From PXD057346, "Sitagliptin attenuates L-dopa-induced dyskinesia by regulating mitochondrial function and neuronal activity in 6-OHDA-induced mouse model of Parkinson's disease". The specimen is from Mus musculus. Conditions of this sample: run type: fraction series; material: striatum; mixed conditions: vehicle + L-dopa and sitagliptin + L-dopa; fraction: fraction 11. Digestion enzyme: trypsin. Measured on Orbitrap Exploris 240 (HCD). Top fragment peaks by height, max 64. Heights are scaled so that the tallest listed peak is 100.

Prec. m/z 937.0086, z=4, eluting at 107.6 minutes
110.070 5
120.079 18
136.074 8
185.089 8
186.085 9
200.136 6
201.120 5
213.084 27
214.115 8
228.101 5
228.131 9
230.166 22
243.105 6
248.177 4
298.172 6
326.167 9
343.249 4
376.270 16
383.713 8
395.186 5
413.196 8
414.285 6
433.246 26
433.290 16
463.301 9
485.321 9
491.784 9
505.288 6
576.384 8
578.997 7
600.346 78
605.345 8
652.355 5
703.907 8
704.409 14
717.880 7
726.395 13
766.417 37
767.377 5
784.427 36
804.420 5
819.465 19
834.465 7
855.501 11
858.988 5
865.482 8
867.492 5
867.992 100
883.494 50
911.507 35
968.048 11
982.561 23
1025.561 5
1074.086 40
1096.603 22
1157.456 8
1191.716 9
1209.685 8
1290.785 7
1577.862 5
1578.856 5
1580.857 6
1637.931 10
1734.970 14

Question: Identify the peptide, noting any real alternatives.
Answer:
#1 [TMT6plex]-LAADPSVVNLGQGFPDISPPSYVK[TMT6plex]EELSK[TMT6plex]: 99%

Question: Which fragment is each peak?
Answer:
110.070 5 unknown
120.079 18 immonium F
136.074 8 immonium Y
185.089 8 internal-PS
186.085 9 internal-GQ
200.136 6 internal-NL-CO
201.120 5 internal-IS
213.084 27 internal-DP
214.115 8 internal-VN
228.101 5 unknown
228.131 9 internal-NL
230.166 22 whole tag
243.105 6 internal-GQG
248.177 4 unknown
298.172 6 internal-ISP
326.167 9 internal-PDI
343.249 4 b1+
376.270 16 y1+
383.713 8 unknown
395.186 5 unknown
413.196 8 internal-PDIS
414.285 6 b2+
433.246 26 unknown
433.290 16 unknown
463.301 9 y2+
485.321 9 b3+
491.784 9 unknown
505.288 6 unknown
576.384 8 y3+
578.997 7 y11+++
600.346 78 b4+
605.345 8 unknown
652.355 5 unknown
703.907 8 unknown
704.409 14 unknown
717.880 7 unknown
726.395 13 unknown
766.417 37 b6-H2O+
767.377 5 unknown
784.427 36 b6+
804.420 5 unknown
819.465 19 y10++
834.465 7 y5+
855.501 11 a7+
858.988 5 y11-H2O++
865.482 8 b7-H2O+
867.492 5 unknown
867.992 100 y11++
883.494 50 b7+
911.507 35 y12++
968.048 11 y13++
982.561 23 b8+
1025.561 5 y14++
1074.086 40 y15++
1096.603 22 b9+
1157.456 8 unknown
1191.716 9 y6+
1209.685 8 b10+
1290.785 7 y7+
1577.862 5 unknown
1578.856 5 unknown
1580.857 6 unknown
1637.931 10 y10+
1734.970 14 y11+

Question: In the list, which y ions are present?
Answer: y1, y2, y3, y5, y6, y7, y10, y11, y12, y13, y14 and y15.

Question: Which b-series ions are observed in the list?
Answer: b1, b2, b3, b4, b6, b7, b8, b9 and b10.